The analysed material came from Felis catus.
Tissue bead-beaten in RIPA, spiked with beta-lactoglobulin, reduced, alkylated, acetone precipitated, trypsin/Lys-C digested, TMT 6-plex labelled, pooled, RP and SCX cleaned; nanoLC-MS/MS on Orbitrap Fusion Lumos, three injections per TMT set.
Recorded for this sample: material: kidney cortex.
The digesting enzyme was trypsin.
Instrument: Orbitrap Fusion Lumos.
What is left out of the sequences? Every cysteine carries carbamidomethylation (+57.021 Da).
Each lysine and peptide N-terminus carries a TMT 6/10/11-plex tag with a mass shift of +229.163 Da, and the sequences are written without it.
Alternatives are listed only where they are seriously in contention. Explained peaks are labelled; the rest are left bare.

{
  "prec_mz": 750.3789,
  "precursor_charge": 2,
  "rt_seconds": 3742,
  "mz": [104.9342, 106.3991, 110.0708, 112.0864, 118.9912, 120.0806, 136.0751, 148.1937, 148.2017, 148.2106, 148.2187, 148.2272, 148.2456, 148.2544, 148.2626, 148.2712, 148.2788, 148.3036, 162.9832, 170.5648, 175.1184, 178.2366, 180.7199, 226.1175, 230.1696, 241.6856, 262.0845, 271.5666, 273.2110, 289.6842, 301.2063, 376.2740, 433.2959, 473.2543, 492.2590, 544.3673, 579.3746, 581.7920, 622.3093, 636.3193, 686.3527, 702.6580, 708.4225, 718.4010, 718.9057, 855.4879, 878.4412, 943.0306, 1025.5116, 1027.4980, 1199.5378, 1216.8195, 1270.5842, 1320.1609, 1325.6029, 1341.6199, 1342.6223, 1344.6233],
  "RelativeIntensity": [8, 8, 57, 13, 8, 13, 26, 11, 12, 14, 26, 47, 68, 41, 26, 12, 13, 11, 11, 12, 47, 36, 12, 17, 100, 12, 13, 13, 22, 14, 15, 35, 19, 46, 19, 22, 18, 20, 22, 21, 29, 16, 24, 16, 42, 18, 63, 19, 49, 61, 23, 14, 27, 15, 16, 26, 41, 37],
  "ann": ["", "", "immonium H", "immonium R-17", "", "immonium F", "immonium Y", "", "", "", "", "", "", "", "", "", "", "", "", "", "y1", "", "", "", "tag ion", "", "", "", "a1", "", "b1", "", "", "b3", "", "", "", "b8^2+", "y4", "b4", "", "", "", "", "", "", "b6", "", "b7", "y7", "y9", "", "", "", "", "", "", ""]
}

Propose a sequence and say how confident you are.
- AGDYIEFHYR: 99%

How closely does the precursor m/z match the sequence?
From the calculated m/z, 750.3777, an error of +1.7 ppm follows.

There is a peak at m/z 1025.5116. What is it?
What appears at m/z 1025.5116 is b7, namely the first 7 residues (AGDYIEF), charge 1+.

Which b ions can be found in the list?
b1, b3, b4, b6, b7 and b8.

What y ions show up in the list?
y1, y4, y7 and y9.